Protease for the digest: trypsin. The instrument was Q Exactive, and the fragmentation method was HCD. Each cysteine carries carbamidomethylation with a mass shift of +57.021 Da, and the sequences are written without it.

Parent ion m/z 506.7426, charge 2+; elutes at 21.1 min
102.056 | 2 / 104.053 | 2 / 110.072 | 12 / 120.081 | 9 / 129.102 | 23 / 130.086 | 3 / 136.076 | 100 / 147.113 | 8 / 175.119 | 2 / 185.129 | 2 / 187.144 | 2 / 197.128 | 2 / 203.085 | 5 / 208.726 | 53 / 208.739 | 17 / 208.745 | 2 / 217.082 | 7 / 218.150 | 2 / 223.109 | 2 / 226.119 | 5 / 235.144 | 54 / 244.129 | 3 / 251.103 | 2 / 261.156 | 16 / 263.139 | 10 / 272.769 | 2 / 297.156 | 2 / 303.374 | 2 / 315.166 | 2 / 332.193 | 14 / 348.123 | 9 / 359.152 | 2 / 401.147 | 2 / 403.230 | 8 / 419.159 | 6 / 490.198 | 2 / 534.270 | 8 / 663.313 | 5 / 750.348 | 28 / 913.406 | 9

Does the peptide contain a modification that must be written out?
The answer is no.

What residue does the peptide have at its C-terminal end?
K, that is, lysine.

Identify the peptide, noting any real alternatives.
VYSEMAANK (0.99)

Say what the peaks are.
y1 = 147.113; y2 = 261.156; y3 = 332.193; y4 = 403.230; y5 = 534.270; y6 = 663.313; y7 = 750.348; y8 = 913.406; b2 = 263.139; y1-H2O = 129.102; y1-NH3 = 130.086; y2-NH3 = 244.129; y3-NH3 = 315.166; a2 = 235.144; internal MA = 203.085; internal SE = 217.082; internal YS-CO = 223.109; internal YS = 251.103; internal SEM = 348.123; internal SEMA = 419.159; imm(E) = 102.056; imm(M) = 104.053; imm(Y) = 136.076

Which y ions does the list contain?
y1, y2, y3, y4, y5, y6, y7 and y8.

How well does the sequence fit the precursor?
The calculated m/z is 506.7420, so the error is +1.1 ppm.

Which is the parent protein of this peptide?
DOMON domain-containing protein (BOX15_Mlig017064g4, A0A267FPV2), residues 471 to 479 (not unique: other genes encoding it, 2).